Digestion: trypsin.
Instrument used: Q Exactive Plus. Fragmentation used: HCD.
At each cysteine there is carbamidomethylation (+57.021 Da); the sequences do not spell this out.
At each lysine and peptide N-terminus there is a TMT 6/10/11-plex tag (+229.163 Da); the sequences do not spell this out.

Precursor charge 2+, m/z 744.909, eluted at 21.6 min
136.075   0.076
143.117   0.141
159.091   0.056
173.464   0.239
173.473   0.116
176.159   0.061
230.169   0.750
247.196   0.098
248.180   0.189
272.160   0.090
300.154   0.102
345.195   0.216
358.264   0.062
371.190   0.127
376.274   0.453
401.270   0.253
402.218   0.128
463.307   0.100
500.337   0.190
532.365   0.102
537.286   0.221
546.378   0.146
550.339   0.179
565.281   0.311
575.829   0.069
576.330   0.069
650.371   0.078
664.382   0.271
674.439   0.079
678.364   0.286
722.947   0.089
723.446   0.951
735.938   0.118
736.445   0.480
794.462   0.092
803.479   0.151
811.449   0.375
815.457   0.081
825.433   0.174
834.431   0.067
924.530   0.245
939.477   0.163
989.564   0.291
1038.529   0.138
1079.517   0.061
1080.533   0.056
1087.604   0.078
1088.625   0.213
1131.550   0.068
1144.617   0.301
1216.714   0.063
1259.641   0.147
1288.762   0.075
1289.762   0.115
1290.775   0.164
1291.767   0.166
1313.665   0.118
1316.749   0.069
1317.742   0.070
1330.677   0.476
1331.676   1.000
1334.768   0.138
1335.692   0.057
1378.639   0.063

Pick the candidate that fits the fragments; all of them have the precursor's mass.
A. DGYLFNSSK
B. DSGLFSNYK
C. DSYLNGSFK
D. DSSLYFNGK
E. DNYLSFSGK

The answer is DGYLFNSSK, option A.

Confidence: almost certain, 99%
Fragment ions: 376.274 (y1 +K), 463.307 (y2 +S), 550.339 (y3 +S), 664.382 (y4 +N), 811.449 (y5 +F), 924.530 (y6 +L), 1087.604 (y7 +Y), 1144.617 (y8 +G), 345.195 (b1 +D), 402.218 (b2 +G), 565.281 (b3 +Y), 678.364 (b4 +L), 825.433 (b5 +F), 939.477 (b6 +N), 358.264 (y1-H2O), 537.286 (a3), 650.371 (a4), 136.075 (Imm-Y), 230.169 (intact tag)